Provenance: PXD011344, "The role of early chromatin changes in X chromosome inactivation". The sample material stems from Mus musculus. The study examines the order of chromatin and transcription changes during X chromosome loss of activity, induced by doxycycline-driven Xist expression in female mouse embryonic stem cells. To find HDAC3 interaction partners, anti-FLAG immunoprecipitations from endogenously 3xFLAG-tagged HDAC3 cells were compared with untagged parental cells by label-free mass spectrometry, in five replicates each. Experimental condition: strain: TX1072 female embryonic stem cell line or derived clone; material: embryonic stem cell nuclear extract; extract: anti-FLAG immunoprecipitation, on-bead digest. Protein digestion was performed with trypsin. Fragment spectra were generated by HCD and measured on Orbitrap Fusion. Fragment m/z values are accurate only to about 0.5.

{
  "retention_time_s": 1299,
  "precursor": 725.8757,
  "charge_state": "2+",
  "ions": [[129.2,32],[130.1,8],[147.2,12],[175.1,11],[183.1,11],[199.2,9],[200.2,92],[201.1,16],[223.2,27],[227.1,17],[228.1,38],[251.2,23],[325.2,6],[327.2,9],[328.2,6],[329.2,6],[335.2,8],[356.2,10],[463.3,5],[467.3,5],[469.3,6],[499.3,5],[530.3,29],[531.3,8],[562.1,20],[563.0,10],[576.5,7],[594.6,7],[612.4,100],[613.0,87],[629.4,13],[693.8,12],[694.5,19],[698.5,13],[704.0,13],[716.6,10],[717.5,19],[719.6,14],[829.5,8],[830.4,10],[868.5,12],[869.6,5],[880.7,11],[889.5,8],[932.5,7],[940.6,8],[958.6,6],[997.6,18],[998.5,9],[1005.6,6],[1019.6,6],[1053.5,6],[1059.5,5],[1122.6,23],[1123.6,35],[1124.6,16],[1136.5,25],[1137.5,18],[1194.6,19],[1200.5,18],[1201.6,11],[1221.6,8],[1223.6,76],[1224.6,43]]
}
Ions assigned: 147.2 = y1 +K, 335.2 = y3 +ST, 463.3 = y4 +K, 576.5 = y5 +L, 868.5 = y7 +YE, 997.6 = y8 +E, 499.3 = y8(2+), 1223.6 = y10 +PE, 612.4 = y10(2+), 228.1 = b2 +NL, 325.2 = b3 +P, 129.2 = y1-H2O, 200.2 = a2, 869.6 = y7 13C, 998.5 = y8 13C, 1224.6 = y10 13C
Proposed peptide: NLPEEYELKSTK
Certainty: 0.99
Chemical formula: C64H103N15O23 | Calculated mass: 1449.7351 Da | Source protein: DNA mismatch repair protein Msh6 (Msh6, P54276) | Position in protein: 986-997 | Species: Mus musculus | Residues whose order the peaks leave open: N1-L2, Y6-E7, S10-T11